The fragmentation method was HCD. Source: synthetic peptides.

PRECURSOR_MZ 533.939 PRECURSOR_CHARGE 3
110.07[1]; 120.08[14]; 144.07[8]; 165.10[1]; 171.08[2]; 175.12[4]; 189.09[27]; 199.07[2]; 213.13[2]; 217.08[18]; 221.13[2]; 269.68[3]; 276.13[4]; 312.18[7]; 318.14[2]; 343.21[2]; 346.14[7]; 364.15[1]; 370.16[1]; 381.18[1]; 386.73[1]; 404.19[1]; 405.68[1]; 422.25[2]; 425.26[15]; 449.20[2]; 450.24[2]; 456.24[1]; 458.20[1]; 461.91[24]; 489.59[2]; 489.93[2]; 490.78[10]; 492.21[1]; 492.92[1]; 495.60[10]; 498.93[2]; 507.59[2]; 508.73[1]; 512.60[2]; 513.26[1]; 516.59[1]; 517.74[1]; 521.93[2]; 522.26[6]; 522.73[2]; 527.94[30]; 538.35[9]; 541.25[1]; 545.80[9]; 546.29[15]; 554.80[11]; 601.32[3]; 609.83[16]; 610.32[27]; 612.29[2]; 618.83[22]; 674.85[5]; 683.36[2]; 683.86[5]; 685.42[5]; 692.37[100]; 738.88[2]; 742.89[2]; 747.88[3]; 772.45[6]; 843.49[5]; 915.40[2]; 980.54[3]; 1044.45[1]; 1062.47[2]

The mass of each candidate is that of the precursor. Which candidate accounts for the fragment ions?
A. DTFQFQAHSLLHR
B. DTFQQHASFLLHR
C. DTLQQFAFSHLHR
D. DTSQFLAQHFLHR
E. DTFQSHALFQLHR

Pick B, DTFQQHASFLLHR. Ion types: b and y; matched: 14 for A, 24 for B, 7 for C, 7 for D and 11 for E.

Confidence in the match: 99%
Interpreted peaks:
- immonium H, 110.07
- immonium F, 120.08
- y1, 175.12
- a2, 189.09
- b2-H2O, 199.07
- y3^2, 213.13
- b2, 217.08
- y4^2, 269.68
- int(FQ), 276.13
- y2, 312.18
- y5^2, 343.21
- b3-H2O, 346.14
- b3, 364.15
- b6-H2O^2, 370.16
- y6^2, 386.73
- int(FQQ), 404.19
- b7-H2O^2, 405.68
- y7^2, 422.25
- y3, 425.26
- b8-H2O^2, 449.20
- b8^2, 458.20
- y11^3, 461.91
- y8^2, 490.78
- b4, 492.21
- y12^3, 495.60
- b9-H2O^2, 522.73
- precursor-H2O^3, 527.94
- y4, 538.35
- int(FQQH), 541.25
- y9-H2O^2, 545.80
- y9-NH3^2, 546.29
- y9^2, 554.80
- y10-H2O^2, 609.83
- y10-NH3^2, 610.32
- y10^2, 618.83
- y11-H2O^2, 683.36
- y11-NH3^2, 683.86
- y5, 685.42
- y11^2, 692.37
- y12^2, 742.89
- y6, 772.45
- y7, 843.49
- b8, 915.40
- y8, 980.54
- b9-H2O, 1044.45
- b9, 1062.47